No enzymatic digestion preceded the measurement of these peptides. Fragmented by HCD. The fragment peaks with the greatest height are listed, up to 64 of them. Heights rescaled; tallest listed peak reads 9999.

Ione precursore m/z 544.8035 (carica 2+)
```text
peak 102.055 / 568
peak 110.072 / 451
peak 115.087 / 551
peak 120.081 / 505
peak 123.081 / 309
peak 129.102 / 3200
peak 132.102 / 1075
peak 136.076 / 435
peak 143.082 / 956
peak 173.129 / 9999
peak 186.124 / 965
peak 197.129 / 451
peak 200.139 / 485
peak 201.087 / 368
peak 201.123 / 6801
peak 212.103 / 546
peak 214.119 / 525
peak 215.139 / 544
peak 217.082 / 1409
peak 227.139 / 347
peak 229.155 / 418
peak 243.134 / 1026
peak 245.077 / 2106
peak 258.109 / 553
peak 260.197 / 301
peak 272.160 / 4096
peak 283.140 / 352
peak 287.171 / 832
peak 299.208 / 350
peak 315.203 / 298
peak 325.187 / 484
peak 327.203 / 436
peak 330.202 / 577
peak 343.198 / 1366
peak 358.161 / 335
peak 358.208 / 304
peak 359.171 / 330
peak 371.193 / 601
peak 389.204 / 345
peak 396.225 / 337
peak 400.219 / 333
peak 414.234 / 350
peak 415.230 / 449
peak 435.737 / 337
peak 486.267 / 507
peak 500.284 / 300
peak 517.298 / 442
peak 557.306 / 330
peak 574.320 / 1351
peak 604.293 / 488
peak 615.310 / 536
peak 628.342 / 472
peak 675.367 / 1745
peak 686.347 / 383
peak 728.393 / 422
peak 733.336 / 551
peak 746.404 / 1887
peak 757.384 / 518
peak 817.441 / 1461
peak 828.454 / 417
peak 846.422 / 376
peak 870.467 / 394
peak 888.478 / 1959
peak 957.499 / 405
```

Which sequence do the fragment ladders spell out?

The 2+ precursor ion, m/z 544.8035, has neutral mass 1087.592 Da.

y-ion ladder, read starting at the C-terminus, from H2O plus a proton (19.018):
y1 132.102: +113.084 = L/I
y3 389.204: +257.102 = possibly A + W, or E + Q (order not shown)
y4 517.298: +128.094 = K
y5 574.320: +57.022 = G
y6 675.367: +101.047 = T
y7 746.404: +71.037 = A
y8 817.441: +71.037 = A
y9 888.478: +71.037 = A
From the last y ion up to MH+: 200.12 = possibly L/I + S, or T + V (order not shown)

Series: b; read from: N-terminus; start: a proton (1.007):
b2 201.123: +200.116 = possibly L/I + S, or T + V (order not shown)
b3 272.160: +71.037 = A
b4 343.198: +71.038 = A
b5 414.234: +71.036 = A
b? 828.454: +414.220 = residues left unassigned
b? 957.499: +129.045 = E
Final b -> MH+ less water: 113.09 = L/I

b 828.454 plus y 389.204 differs from the neutral mass plus two protons by 128.05 = Q

What the steps support is (200.116 Da)AAATGKQEL; they leave the rest open. Mass does not tell L from I, so L stands for either.

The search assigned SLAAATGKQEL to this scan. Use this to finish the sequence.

200.116: SL, 200.116 by calculation
Its calculated mass is 1087.587 Da, and the precursor gives 1087.592.

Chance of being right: 99%
Fragment assignments: 102.055 is E immonium; 115.087 is int(AA-28); 132.102 is y(1); 143.082 is int(AA); 173.129 is a(2); 186.124 is int(GK); 201.123 is b(2); 214.119 is int(AAA); 243.134 is y(2)-18; 258.109 is int(QE); 272.160 is b(3); 287.171 is int(TGK); 315.203 is a(4); 325.187 is b(4)-18; 327.203 is int(LAAA); 343.198 is b(4); 358.208 is int(ATGK); 371.193 is y(3)-18; 389.204 is y(3); 396.225 is b(5)-18; 400.219 is y(8)-18(2+); 414.234 is b(5); 415.230 is int(TGKQ); 435.737 is y(9)-18(2+); 517.298 is y(4); 574.320 is y(5); 675.367 is y(6); 728.393 is y(7)-18; 746.404 is y(7); 817.441 is y(8); 828.454 is b(9); 870.467 is y(9)-18; 888.478 is y(9); 957.499 is b(10)